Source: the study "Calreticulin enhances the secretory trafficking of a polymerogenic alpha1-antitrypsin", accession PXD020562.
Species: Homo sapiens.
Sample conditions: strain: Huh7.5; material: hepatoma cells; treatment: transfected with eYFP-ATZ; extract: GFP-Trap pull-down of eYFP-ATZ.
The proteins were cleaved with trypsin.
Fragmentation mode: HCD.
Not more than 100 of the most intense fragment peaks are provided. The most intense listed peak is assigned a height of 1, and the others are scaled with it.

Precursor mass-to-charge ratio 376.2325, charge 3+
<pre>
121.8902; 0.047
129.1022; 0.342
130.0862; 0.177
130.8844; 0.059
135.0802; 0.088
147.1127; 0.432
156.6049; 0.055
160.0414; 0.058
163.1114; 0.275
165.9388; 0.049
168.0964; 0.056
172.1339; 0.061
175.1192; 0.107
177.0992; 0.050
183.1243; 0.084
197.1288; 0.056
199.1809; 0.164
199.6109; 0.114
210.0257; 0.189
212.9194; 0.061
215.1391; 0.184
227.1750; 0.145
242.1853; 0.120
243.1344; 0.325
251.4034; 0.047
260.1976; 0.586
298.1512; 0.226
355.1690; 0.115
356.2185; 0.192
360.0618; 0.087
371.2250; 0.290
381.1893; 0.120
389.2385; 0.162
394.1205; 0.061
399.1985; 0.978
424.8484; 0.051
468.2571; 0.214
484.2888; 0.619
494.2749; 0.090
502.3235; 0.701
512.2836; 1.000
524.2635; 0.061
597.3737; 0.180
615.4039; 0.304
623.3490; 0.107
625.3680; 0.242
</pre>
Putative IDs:
#1 NVQGIIEILK (confidence 90%)
#2 NVQGIIIELK (confidence 5%)
Modified residues: none
Monoisotopic mass: 1125.6758 Da
Explained intensity: 71%
Cleavages seen: 5 of 9
Protein's organism: Homo sapiens
Identified fragments (top candidate): 129.1022 y1-H2O | 130.0862 y1-NH3 | 147.1127 y1 | 199.1809 II-CO internal | 215.1391 IE-CO internal | 227.1750 II internal | 242.1853 y2-H2O | 243.1344 IE internal | 260.1976 y2 | 356.2185 IIE internal | 381.1893 b4-H2O | 399.1985 b4 | 484.2888 a5 | 494.2749 b5-H2O | 502.3235 y4 | 512.2836 b5 | 597.3737 a6 | 615.4039 y5 | 625.3680 b6